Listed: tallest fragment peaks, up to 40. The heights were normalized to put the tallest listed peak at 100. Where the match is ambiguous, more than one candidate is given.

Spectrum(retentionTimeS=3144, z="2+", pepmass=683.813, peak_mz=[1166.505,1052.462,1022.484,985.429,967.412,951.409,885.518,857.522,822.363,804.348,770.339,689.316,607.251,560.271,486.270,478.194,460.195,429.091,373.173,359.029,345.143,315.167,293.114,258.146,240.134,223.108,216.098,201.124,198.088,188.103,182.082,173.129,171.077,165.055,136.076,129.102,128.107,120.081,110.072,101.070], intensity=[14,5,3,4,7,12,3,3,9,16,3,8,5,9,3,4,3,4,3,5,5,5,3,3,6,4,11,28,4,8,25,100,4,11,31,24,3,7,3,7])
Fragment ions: 120.081 imm. F; 136.076 imm. Y; 173.129 a2; 182.082 y1; 188.103 internal-NT-28; 198.088 internal-NT-18; 201.124 b2; 216.098 internal-NT; 240.134 internal-EK-18; 258.146 internal-EK; 315.167 b3; 345.143 y2; 373.173 internal-DEK; 478.194 internal-NTFD; 560.271 y4; 689.316 y5; 804.348 y6; 951.409 y7; 1022.484 b9; 1052.462 y8; 1166.505 y9
Putative peptide: TVNTFDEKSYY - very high
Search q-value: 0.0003; From protein: Glycerophosphodiester phosphodiesterase 1 (GDE1, Q9NZC3); Location: 300-310; Organism: Homo sapiens; Precursor neutral mass: 1365.611 Da

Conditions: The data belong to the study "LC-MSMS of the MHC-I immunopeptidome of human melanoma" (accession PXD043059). Taxon: Homo sapiens. The samples were not digested with a protease. The peptides were measured on orbitrap.